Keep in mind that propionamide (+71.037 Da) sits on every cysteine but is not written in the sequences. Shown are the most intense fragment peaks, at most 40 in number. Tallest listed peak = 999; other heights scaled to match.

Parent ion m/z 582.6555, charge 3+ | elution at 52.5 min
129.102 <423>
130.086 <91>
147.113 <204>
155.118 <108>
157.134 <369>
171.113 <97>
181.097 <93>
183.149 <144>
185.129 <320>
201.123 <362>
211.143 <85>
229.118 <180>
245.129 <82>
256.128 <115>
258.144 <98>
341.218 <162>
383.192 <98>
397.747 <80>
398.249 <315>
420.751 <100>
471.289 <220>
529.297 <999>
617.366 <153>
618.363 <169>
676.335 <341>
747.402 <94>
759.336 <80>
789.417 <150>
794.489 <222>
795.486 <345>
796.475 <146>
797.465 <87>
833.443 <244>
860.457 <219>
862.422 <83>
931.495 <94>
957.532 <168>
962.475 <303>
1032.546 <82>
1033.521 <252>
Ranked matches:
#1 LKEVFPTAALM[+15.9949]PGVEK | 99%
PTMs: oxidation on M11
Formula: C80H132N18O23S
Precursor error: +0.8 ppm
Share of listed intensity explained: 40%
Cleavages seen: 8 of 15
From protein: Pseudouridine 5'-phosphatase (PUDP, A0AAA9S7Z9)
Protein positions: 85-100
Residues whose order the peaks leave open: L1-F5, P12-E15
What each peak is:
* 129.102 = y1-H2O+
* 130.086 = y1-NH3+
* 147.113 = y1+
* 258.144 = y2-H2O+
* 383.192 = internal PGVE
* 529.297 = y5+
* 617.366 = b5+
* 676.335 = y6+
* 789.417 = y7+
* 797.465 = b7-H2O+
* 860.457 = y8+
* 931.495 = y9+
* 957.532 = b9+
* 1032.546 = y10+

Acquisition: Sample source (organism): Bos taurus. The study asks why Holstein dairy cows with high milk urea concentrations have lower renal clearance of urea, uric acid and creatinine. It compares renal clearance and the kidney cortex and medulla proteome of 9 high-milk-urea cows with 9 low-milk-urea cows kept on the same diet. Digestion protease: trypsin. For these measurements the instrument was Q Exactive HF.